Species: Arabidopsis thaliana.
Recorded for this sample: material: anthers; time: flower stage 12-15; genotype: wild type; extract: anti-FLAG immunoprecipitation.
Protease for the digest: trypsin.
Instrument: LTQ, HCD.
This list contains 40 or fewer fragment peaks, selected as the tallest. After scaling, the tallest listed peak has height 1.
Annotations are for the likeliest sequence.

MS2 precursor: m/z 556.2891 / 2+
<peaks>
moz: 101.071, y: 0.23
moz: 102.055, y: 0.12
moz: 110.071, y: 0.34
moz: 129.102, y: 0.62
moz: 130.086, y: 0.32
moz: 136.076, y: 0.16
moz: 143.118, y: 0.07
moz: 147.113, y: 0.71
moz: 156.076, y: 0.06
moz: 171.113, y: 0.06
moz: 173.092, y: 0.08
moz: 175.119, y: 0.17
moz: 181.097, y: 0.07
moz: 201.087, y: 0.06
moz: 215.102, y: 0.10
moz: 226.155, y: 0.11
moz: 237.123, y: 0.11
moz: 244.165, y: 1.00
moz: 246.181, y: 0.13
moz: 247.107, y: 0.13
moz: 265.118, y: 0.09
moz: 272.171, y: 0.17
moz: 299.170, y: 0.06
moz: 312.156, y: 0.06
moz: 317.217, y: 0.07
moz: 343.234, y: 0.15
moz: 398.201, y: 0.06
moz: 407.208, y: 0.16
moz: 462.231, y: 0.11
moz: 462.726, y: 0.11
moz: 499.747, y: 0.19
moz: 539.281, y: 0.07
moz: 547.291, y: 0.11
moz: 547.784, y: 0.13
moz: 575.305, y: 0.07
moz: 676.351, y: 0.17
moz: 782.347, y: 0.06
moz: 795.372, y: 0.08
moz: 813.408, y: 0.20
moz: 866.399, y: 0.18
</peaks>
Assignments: immonium Q 101.071, immonium E 102.055, immonium H 110.071, y1-H2O+ 129.102, y1-NH3+ 130.086, a2+ 143.118, y1+ 147.113, b2+ 171.113, internal EA-CO 173.092, internal EA 201.087, y2+ 246.181, b3+ 299.170, y3+ 317.217, y7-H2O++ 398.201, y7++ 407.208, y8-H2O++ 462.231, y8-NH3++ 462.726, y9++ 499.747, y5+ 575.305, y6+ 676.351, y7+ 813.408, b8+ 866.399
Candidate: LGQHTEEAVK (prob. 99%)
Elemental formula: C47H78N14O17
Theoretical neutral mass: 1110.5669 Da
Mass error: -3.0 ppm
Bond coverage: 8 of 9
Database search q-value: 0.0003
Neutral mass: 1110.564 Da
Order not fixed by the main ion series: none